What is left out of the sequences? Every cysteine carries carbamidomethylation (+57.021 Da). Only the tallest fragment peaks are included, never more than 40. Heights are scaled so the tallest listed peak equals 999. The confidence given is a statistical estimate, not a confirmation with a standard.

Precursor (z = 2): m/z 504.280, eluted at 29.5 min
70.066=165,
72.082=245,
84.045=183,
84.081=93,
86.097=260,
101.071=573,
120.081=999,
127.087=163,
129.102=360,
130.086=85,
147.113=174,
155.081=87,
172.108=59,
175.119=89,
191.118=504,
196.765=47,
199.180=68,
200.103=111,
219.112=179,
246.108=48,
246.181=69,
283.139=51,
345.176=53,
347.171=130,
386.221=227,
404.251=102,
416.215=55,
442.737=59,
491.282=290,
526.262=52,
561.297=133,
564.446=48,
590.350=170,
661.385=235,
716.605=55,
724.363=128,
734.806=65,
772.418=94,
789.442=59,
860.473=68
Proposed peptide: FAQAVSSAVK
Match confidence: 99%
PTMs: none
Formula: C45H74N12O14
Monoisotopic mass: 1006.5447 Da
Matched intensity: 76%
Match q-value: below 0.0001
Protein's organism: Dicentrarchus labrax
Neutral mass: 1006.545 Da
Stretches of unproven order: F1-A2, S7-A8
Peak identities:
70.066=165 <n/a>,
72.082=245 <immonium V>,
84.045=183 <immonium Q-NH3>,
84.081=93 <immonium K-NH3>,
86.097=260 <n/a>,
101.071=573 <immonium Q>,
120.081=999 <immonium F>,
127.087=163 <n/a>,
129.102=360 <y1-H2O>,
130.086=85 <y1-NH3>,
147.113=174 <y1>,
155.081=87 <n/a>,
172.108=59 <internal AQ-CO>,
175.119=89 <n/a>,
191.118=504 <a2>,
196.765=47 <n/a>,
199.180=68 <n/a>,
200.103=111 <internal AQ>,
219.112=179 <b2>,
246.108=48 <internal SSA>,
246.181=69 <y2>,
283.139=51 <n/a>,
345.176=53 <internal AVSS>,
347.171=130 <b3>,
386.221=227 <y8-H2O++>,
404.251=102 <y4>,
416.215=55 <n/a>,
442.737=59 <n/a>,
491.282=290 <y5>,
526.262=52 <n/a>,
561.297=133 <n/a>,
564.446=48 <n/a>,
590.350=170 <y6>,
661.385=235 <y7>,
716.605=55 <n/a>,
724.363=128 <n/a>,
734.806=65 <n/a>,
772.418=94 <y8-NH3>,
789.442=59 <y8>,
860.473=68 <n/a>

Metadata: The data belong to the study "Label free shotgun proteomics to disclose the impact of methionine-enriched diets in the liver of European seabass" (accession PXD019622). The analysed material came from Dicentrarchus labrax. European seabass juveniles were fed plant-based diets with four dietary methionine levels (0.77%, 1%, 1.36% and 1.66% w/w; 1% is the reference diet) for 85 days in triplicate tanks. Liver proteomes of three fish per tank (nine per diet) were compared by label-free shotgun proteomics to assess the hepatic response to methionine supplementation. Experimental condition: material: liver; time: 85 days of feeding. Peptides were produced with trypsin as the protease. Mass spectrometer: Q Exactive.